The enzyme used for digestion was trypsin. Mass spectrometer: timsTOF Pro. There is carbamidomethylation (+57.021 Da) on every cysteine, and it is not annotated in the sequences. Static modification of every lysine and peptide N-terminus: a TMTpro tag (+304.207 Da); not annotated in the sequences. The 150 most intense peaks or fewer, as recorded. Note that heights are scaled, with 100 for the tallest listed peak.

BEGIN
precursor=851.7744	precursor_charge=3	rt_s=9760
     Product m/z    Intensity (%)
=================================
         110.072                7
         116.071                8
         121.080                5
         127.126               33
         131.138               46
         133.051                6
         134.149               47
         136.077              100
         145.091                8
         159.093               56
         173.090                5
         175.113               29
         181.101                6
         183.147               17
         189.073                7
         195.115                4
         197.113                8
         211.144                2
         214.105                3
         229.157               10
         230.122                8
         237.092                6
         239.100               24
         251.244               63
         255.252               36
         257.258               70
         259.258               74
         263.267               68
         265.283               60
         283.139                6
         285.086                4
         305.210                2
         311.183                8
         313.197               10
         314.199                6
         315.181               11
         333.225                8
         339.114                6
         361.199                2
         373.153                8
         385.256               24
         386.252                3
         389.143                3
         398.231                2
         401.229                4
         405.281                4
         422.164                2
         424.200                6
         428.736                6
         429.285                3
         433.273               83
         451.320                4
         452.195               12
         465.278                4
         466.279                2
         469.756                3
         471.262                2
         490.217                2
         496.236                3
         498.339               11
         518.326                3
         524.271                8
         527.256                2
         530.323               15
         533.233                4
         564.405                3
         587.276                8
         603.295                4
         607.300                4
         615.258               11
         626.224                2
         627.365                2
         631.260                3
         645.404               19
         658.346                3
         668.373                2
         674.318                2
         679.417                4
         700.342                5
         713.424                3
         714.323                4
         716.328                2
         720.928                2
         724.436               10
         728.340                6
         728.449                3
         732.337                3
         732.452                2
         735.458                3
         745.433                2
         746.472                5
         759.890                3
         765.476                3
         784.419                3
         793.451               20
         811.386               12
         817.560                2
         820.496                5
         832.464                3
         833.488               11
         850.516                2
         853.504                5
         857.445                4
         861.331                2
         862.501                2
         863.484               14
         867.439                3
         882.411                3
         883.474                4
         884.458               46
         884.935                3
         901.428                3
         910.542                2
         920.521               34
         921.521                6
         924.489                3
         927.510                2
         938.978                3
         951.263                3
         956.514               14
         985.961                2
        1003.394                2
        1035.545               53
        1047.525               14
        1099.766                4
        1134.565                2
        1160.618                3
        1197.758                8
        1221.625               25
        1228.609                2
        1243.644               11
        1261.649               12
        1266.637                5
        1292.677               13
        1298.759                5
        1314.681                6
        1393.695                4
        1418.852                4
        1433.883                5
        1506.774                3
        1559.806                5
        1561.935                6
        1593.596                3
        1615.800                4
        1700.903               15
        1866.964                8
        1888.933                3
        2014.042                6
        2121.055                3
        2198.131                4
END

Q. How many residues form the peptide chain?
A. A total of 19 residues.

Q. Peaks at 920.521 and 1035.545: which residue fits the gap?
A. With a residue mass of 115.027, aspartate (D) matches the gap of 115.024.

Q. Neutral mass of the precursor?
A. From (m/z − 1.00728) × 3 we get 2552.301 Da.

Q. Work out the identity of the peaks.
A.
- tag reporter, 127.13
- tag reporter, 131.14
- tag reporter, 134.15
- imm Y, 136.08
- imm W, 159.09
- int(AWD), 373.15
- y3+, 385.26
- int(WDS), 389.14
- a1+, 405.28
- b1+, 433.27
- int(PPPC), 452.20
- y4+, 498.34
- b2+, 530.32
- int(PPPCY), 615.26
- y5+, 645.40
- b4+, 724.44
- int(PPPCYL), 728.34
- y6-H2O+, 728.45
- int(PPCYLT), 732.34
- y7+, 833.49
- b5-NH3+, 867.44
- b5+, 884.46
- y8+, 920.52
- y8+ M+1, 921.52
- y9+, 1035.55
- b6+, 1047.53
- b7+, 1160.62
- y10+, 1221.63
- b8-H2O+, 1243.64
- b8+, 1261.65
- y11+, 1292.68
- b9-H2O+, 1314.68
- y12+, 1393.70
- y13+, 1506.77
- b11-H2O+, 1615.80
- y18+, 2121.06

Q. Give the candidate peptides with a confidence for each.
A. QPPPCYLTAWDSSTFLPLR, near certain

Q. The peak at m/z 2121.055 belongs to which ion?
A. The peak at m/z 2121.055 is y18+: the last 18 residues (PPPCYLTAWDSSTFLPLR), charge 1+.

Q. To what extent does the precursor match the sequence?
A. A theoretical m/z of 851.7759 puts the error at -1.7 ppm.